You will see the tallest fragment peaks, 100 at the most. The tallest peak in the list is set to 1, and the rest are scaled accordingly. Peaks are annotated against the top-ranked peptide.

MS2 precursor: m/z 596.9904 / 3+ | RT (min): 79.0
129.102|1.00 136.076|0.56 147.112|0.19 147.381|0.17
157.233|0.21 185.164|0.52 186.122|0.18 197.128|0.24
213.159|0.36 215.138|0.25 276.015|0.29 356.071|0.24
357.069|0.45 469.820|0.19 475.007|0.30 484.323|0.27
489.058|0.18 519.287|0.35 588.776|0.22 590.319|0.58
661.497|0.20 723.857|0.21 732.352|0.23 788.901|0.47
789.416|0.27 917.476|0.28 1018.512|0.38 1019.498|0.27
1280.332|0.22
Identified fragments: y5 = 519.287; y6 = 590.319; y10 = 1018.512; y14++ = 732.352; y15++ = 788.901; b2 = 213.159; a2 = 185.164
Candidate peptides:
- VLLEMGKGEEIAGSSIR [90%]
Mods: none
Chemical formula: C76H133N21O26S
Mass error: +2.4 ppm
Precursor neutral mass: 1787.949 Da

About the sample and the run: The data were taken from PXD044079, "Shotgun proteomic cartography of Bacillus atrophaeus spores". Species sampled: Bacillus atrophaeus ATCC 9372. Sample details: strain: ATCC 9372; material: spores; extract: SDS-PAGE single band, trypsin digest. enzyme=trypsin. Measurements were performed with Q Exactive HF as the instrument.